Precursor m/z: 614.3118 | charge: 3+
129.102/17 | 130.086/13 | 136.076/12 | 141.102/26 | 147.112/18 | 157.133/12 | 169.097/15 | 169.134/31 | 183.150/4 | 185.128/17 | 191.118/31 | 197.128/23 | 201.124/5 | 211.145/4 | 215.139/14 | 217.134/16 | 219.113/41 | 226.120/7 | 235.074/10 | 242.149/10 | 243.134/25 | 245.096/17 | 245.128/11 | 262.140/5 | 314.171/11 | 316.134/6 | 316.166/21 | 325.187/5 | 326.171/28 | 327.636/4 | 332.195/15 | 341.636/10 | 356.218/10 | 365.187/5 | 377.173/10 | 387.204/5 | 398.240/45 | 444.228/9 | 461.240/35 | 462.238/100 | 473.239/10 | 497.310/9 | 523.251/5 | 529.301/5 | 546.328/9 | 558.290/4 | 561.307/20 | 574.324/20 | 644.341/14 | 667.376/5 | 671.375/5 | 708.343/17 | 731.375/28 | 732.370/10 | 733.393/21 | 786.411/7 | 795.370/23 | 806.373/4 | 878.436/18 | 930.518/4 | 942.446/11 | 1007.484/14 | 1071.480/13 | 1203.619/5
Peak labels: 147.11 is y1+, 365.19 is y3+, 462.24 is y4+, 561.31 is y5+, 708.34 is y6+, 795.37 is y7+, 942.45 is y8+, 1071.48 is y9+, 219.11 is b2+, 332.20 is b3+, 461.24 is b4+, 574.32 is b5+, 671.38 is b6+, 129.10 is y1-H2O+, 130.09 is y1-NH3+, 201.12 is y2-NH3+, 398.24 is y4-CH4SO+, 444.23 is y4-H2O+, 497.31 is y5-CH4SO+, 644.34 is y6-CH4SO+, 731.38 is y7-CH4SO+, 1007.48 is y9-CH4SO+, 191.12 is a2+, 546.33 is a5+, 314.17 is int(ALE), 316.13 is int(PM[Oxidation]A), 326.17 is int(PVE), 356.22 is int(LEI), 473.24 is int(PVEF)
Peptide: FALEIPVEFSM[Oxidation]VPM[Oxidation]AK
Est. probability: 99%
Mods: oxidation on M11 and oxidation on M14
Chemical formula: C85H133N17O24S2
Calculated mass: 1839.9151 Da
Cleavages seen: 13 of 15
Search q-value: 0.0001
Precursor neutral mass: 1839.914 Da
Stretches of unproven order: F1-A2, M14-A15

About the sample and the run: Enzyme: trypsin. Instrument used: Q Exactive Plus.